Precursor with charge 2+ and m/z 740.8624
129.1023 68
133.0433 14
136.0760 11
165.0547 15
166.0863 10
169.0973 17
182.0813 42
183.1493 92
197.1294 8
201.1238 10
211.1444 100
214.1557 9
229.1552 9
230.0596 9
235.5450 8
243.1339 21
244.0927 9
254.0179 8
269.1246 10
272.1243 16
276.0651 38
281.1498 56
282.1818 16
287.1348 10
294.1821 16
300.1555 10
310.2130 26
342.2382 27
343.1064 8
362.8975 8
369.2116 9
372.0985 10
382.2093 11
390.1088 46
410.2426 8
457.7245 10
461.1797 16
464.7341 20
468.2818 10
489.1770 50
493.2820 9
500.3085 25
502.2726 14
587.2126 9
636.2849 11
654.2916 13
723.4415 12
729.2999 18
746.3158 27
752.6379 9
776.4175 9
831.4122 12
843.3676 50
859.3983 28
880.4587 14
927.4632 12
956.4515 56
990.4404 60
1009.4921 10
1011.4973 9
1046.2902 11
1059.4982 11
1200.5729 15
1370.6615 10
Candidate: C(+57.02)DNVKELMPIVY 99%
Modifications: carbamidomethylation on C1 | Elemental formula: C65H105N15O20S2 | Calculated monoisotopic mass: 1479.7102 Da | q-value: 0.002 | Source protein: Malic enzyme (men-1, Q9U296) | Protein's organism: Caenorhabditis elegans | Order taken from the database: C1-D2, K5-E6, P9-I10
Ion assignments:
* 133.0433 = a1
* 136.0760 = Imm-Y
* 182.0813 = y1
* 276.0651 = b2
* 281.1498 = y2
* 310.2130 = int PIV
* 372.0985 = b3-18
* 390.1088 = b3
* 461.1797 = a4
* 489.1770 = b4
* 502.2726 = int KELM
* 746.3158 = b6
* 859.3983 = b7
* 990.4404 = b8
* 1200.5729 = b10

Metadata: This one is from Caenorhabditis elegans. Recorded for this sample: strain: syp-4::ha(ie29); gfp::cosa-1(meIs8); genotype: HA-tagged SYP-4, GFP-tagged COSA-1; material: meiotic nuclei from germline; time: young adult (48 hours after L1); medium: peptone-enriched nematode growth medium with E. coli OP50; treatment: bait: anti-HA antibody (SYP-4::HA); extract: anti-HA immunoprecipitation, in-gel digestion. The digesting enzyme was chymotrypsin.